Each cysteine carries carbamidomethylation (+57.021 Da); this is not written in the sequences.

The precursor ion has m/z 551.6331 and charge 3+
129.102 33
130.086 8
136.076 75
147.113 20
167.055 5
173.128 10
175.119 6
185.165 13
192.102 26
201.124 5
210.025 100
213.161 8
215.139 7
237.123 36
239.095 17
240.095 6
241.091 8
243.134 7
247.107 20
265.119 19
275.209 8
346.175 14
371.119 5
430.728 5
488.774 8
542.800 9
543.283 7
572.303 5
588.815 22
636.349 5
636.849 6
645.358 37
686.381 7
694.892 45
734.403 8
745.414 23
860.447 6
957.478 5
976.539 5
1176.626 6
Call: YTVLAENKSDEKKK
Match probability: 0.99
Modified residues: none | Monoisotopic mass: 1651.8781 Da | Mass error: -0.4 ppm | Intensity explained: 66% | Backbone bonds with an ion: 8 of 13 | Protein match: Splicing factor, suppressor of white-apricot homolog (SFSWAP, Q12872) | Precursor neutral mass: 1651.877 Da
What each peak is:
129.102 33 y1-H2O
130.086 8 y1-NH3
136.076 75 imm Y
147.113 20 y1
167.055 5 ?
173.128 10 internal-TV-CO
175.119 6 ?
185.165 13 internal-VL-CO
192.102 26 ?
201.124 5 internal-TV
210.025 100 ?
213.161 8 internal-VL
215.139 7 ?
237.123 36 a2
239.095 17 ?
240.095 6 ?
241.091 8 ?
243.134 7 ?
247.107 20 b2-H2O
265.119 19 b2
275.209 8 y2
346.175 14 b3-H2O
371.119 5 ?
430.728 5 ?
488.774 8 y8²⁺
542.800 9 ?
543.283 7 ?
572.303 5 ?
588.815 22 y10²⁺
636.349 5 y11-H2O²⁺
636.849 6 y11-NH3²⁺
645.358 37 y11²⁺
686.381 7 y12-NH3²⁺
694.892 45 y12²⁺
734.403 8 y6
745.414 23 y13²⁺
860.447 6 ?
957.478 5 ?
976.539 5 y8
1176.626 6 y10

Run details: Species listed for the study: Homo sapiens and Mus musculus. The proteins had been digested by trypsin. The peptides were measured on Q Exactive.